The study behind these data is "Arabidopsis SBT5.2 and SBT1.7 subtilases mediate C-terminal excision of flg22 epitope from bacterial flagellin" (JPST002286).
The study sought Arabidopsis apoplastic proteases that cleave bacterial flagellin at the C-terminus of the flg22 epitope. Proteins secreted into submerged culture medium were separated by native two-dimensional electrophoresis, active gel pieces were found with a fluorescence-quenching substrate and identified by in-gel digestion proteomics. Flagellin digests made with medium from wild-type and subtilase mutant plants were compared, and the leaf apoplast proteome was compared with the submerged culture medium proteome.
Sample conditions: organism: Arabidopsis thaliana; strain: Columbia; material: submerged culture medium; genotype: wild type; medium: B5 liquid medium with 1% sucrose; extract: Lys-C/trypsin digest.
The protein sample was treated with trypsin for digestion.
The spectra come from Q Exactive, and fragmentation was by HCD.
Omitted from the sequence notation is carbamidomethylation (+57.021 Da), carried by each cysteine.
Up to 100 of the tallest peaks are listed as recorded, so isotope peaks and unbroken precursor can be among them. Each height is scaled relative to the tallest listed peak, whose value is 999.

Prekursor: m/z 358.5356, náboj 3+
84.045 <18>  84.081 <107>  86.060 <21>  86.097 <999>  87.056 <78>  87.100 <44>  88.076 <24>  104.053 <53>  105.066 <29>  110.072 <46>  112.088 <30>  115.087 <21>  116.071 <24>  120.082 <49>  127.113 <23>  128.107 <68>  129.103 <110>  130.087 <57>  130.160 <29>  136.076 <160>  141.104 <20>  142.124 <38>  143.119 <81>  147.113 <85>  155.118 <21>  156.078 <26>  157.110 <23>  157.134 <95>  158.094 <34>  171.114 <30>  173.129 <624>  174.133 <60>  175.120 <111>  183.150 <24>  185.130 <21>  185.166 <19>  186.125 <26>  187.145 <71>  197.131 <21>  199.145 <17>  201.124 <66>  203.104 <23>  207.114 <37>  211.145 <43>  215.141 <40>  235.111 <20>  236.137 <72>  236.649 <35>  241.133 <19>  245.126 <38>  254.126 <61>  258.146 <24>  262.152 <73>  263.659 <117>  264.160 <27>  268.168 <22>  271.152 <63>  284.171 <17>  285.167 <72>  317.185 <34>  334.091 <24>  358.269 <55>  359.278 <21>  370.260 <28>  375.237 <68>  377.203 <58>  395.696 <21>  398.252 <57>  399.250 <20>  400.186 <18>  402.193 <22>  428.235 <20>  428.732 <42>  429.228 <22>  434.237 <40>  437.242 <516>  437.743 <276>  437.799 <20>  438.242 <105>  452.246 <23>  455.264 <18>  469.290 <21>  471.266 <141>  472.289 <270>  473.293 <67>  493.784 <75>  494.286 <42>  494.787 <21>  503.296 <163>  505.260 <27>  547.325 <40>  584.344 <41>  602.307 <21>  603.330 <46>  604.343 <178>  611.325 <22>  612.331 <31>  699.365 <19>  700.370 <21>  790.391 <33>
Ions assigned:
175.120: y1
262.152: y2
375.237: y3
472.289: y4
236.649: y4²⁺
603.330: y5
437.242: y7²⁺
493.784: y8²⁺
201.124: b2
471.266: b4
236.137: b4²⁺
602.307: b5
699.365: b6
157.110: y1-H2O
158.094: y1-NH3
245.126: y2-NH3
455.264: y4-NH3
428.235: y7-H2O²⁺
428.732: y7-NH3²⁺
173.129: a2
183.150: internal PL-CO
211.145: internal PL
271.152: internal NR
402.193: internal NRM
86.097: immonium L/I
87.056: immonium N
104.053: immonium M
112.088: immonium R-NH3
87.100: immonium L/I iso1
174.133: a2 iso1
437.743: y7²⁺ iso1
438.242: y7²⁺ iso2
473.293: y4 iso1
494.286: y8²⁺ iso1
494.787: y8²⁺ iso2
Best candidate: SINRMPLSR (prob. 99%)
PTMs: none; Calculated monoisotopic mass: 1072.5811 Da; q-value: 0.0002; Precursor neutral mass: 1072.585 Da